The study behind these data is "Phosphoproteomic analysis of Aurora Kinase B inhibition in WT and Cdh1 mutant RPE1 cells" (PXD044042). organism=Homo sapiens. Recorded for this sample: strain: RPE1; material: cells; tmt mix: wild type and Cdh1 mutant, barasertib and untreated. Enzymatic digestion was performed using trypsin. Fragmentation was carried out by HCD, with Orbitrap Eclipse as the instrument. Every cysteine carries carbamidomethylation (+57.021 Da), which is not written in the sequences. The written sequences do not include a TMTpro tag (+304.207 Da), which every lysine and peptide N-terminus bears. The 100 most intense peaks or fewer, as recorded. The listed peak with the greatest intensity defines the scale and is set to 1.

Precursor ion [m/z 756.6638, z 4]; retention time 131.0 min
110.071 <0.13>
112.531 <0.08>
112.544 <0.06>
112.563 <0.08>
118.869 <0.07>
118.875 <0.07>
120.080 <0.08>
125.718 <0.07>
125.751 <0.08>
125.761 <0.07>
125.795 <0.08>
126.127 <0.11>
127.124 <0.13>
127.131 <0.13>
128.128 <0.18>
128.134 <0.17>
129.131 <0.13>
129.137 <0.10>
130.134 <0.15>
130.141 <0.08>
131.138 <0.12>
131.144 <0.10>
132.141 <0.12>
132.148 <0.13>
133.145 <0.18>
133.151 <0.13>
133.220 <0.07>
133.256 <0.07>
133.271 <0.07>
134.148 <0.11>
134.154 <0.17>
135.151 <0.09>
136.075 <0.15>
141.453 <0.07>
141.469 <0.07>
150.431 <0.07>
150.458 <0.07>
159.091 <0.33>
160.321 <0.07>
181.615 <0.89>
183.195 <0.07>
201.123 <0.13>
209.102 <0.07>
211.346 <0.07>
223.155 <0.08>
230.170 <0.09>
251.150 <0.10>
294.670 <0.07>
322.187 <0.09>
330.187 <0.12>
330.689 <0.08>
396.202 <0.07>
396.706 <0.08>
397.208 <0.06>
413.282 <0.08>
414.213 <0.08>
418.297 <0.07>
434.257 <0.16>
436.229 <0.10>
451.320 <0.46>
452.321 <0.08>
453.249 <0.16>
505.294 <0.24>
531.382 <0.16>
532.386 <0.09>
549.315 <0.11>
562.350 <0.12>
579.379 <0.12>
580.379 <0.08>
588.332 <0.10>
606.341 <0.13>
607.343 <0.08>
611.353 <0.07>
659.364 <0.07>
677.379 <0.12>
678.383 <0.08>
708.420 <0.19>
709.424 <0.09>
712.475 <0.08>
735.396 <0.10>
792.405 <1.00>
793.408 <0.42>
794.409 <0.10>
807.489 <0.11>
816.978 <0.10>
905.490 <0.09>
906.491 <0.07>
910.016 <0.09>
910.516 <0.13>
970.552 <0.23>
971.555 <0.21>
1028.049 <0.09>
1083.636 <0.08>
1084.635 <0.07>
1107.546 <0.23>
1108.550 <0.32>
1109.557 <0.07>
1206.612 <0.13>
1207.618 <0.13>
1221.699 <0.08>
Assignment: EATADISDVWLNLAHIYVEQK
Reliability: 99%
Elemental formula: C125[13C]14H217N29[15N]4O41 | Calculated monoisotopic mass: 3022.6261 Da | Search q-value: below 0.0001 | Neutral mass: 3022.626 Da | Order not shown by the fragments: S7-D8, W10-H15
Fragment matches: 110.07 = imm. H; 126.13 = tag reporter; 127.12 = tag reporter; 127.13 = tag reporter; 128.13 = tag reporter; 128.13 = tag reporter; 129.13 = tag reporter; 129.14 = tag reporter; 130.13 = tag reporter; 130.14 = tag reporter; 131.14 = tag reporter; 131.14 = tag reporter; 132.14 = tag reporter; 132.15 = tag reporter; 133.15 = tag reporter; 133.15 = tag reporter; 134.15 = tag reporter; 134.15 = tag reporter; 135.15 = tag reporter; 136.08 = imm. Y; 159.09 = imm. W; 322.19 = internal LAH; 414.21 = internal WLN; 434.26 = b1; 436.23 = internal NLAH; 451.32 = y1; 452.32 = y1 iso1; 505.29 = b2; 562.35 = y2-NH3; 579.38 = y2; 580.38 = y2 iso1; 588.33 = b3-H2O; 606.34 = b3; 607.34 = b3 iso1; 659.36 = b4-H2O; 677.38 = b4; 678.38 = b4 iso1; 708.42 = y3; 709.42 = y3 iso1; 792.41 = b5; 793.41 = b5 iso1; 794.41 = b5 iso2; 807.49 = y4; 905.49 = b6; 906.49 = b6 iso1; 970.55 = y5; 971.56 = y5 iso1; 1083.64 = y6; 1084.64 = y6 iso1; 1107.55 = b8; 1108.55 = b8 iso1; 1109.56 = b8 iso2; 1206.61 = b9; 1207.62 = b9 iso1